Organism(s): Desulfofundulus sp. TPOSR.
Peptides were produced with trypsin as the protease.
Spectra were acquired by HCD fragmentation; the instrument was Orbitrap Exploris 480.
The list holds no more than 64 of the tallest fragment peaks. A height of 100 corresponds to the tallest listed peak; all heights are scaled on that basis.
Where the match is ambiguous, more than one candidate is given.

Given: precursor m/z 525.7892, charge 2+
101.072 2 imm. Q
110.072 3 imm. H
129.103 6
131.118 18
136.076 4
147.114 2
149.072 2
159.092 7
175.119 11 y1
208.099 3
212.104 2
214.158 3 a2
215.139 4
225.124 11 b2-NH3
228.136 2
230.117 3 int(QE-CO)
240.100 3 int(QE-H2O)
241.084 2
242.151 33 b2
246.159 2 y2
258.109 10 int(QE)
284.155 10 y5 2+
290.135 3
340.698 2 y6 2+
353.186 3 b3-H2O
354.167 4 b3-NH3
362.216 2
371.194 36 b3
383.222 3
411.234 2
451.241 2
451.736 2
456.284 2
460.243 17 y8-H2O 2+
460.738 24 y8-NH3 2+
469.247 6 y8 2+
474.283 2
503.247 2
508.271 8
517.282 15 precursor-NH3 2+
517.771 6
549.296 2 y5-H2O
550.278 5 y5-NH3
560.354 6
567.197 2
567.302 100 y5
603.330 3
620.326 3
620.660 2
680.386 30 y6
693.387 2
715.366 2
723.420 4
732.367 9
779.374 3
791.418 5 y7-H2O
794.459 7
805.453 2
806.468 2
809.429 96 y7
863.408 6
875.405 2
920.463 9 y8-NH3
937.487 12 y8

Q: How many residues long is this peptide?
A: 9 residues.

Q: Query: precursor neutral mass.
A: 1049.564 Da, found by subtracting 1.00728 from the m/z and multiplying the difference by 2.

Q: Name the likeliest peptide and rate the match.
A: IQELPSHAR, firm, 99%

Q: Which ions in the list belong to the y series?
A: y1, y2, y5, y6, y7 and y8.

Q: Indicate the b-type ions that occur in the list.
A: b2 and b3.

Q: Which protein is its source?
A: Isoprenyl transferase (SAMN02745219_00293, A0A1M6B3B6, Desulfofundulus thermosubterraneus), residues 129 to 137.